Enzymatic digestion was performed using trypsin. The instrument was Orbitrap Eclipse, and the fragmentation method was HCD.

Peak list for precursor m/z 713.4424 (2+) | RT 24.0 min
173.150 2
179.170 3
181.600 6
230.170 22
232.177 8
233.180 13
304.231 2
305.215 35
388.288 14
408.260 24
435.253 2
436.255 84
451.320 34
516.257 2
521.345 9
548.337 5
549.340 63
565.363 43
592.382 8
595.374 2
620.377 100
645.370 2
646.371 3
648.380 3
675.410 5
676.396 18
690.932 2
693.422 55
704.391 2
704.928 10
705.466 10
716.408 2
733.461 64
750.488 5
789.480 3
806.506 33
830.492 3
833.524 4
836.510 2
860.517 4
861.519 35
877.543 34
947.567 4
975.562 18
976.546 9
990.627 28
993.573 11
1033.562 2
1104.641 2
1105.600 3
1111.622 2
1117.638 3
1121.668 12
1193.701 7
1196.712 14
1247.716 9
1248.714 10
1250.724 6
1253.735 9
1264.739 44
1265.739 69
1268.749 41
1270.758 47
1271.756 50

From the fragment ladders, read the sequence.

The precursor at m/z 713.4424, charge 2+, has a neutral mass of 1424.870 Da.

Series: y; read from: C-terminus; start: water plus a proton (19.018):
y1 451.320: +432.302 = K(+304.21)
y2 565.363: +114.043 = N
y3 693.422: +128.059 = Q
y4 806.506: +113.084 = L/I
y5 877.543: +71.037 = A
y6 990.627: +113.084 = L/I
Last y ion to MH+: 435.25 = M with the terminal +304.21

The b ladder begins at 1.007 (a proton) and is read from the N-terminus:
b1 436.255: +435.248 = M with the terminal +304.21
b2 549.340: +113.085 = L/I
b3 620.377: +71.037 = A
b4 733.461: +113.084 = L/I
b5 861.519: +128.058 = Q
b6 975.562: +114.043 = N
(MH+ - H2O) less the final b ion: 432.30 = K(+304.21)

So the match is [TMTpro]-MLAIQNK[TMTpro], and its mass works out to 1424.867 Da. Telling L from I takes more than these masses.

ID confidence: very strong, 99%
What each peak is: 305.215: whole tag | 408.260: a(1) | 436.255: b(1) | 451.320: y(1) | 521.345: a(2) | 548.337: y(2)-NH3 | 549.340: b(2) | 565.363: y(2) | 592.382: a(3) | 620.377: b(3) | 675.410: y(3)-H2O | 676.396: y(3)-NH3 | 693.422: y(3) | 704.928: parent-NH3^2 | 705.466: a(4) | 733.461: b(4) | 789.480: y(4)-NH3 | 806.506: y(4) | 833.524: a(5) | 860.517: y(5)-NH3 | 861.519: b(5) | 877.543: y(5) | 947.567: a(6) | 975.562: b(6) | 990.627: y(6)